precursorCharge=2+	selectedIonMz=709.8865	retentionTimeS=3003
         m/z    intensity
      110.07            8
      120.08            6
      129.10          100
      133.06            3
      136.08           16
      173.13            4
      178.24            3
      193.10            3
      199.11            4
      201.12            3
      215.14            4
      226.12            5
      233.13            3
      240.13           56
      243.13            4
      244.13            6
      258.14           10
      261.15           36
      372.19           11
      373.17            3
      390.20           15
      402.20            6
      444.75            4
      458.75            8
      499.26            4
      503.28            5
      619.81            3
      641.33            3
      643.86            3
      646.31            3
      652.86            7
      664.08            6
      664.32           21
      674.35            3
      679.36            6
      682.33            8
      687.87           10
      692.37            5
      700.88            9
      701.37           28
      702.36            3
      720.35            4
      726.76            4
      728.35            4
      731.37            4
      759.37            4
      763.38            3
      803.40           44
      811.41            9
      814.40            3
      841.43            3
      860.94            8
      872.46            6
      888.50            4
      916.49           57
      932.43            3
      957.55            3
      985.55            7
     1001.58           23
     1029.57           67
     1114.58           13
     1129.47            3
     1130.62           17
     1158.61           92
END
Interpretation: TPTRFAEIIEKN, 0.99
Monoisotopic mass: 1417.7565 Da | Bond coverage: 7 of 11 | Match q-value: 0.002
Fragment assignments:
133.06	y(1)
261.15	y(2)
390.20	y(3)
503.28	y(4)
199.11	b(2)
674.35	b(6)
803.40	b(7)
402.20	b(7)²⁺
916.49	b(8)
458.75	b(8)²⁺
1029.57	b(9)
1158.61	b(10)
643.86	b(11)²⁺
244.13	y(2)-NH3
372.19	y(3)-H2O
373.17	y(3)-NH3
888.50	a(8)
1001.58	a(9)
1130.62	a(10)
700.88	parent-H2O²⁺
701.37	parent-NH3²⁺
215.14	int EI-CO
240.13	int EK-H2O
243.13	int EI
258.14	int EK
702.36	int PTRFAE
120.08	immonium F

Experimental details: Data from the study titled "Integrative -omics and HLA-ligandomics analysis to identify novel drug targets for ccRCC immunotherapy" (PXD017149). The sample analysed here came from Homo sapiens. Recorded for this sample: material: tumor tissue; clinical group: clear cell renal cell carcinoma; extract: HLA class II peptides (Tü39 and L243 immunoprecipitation). No enzymatic digestion preceded the measurement of these peptides. The instrument in this experiment was LTQ Orbitrap; ions were fragmented by HCD.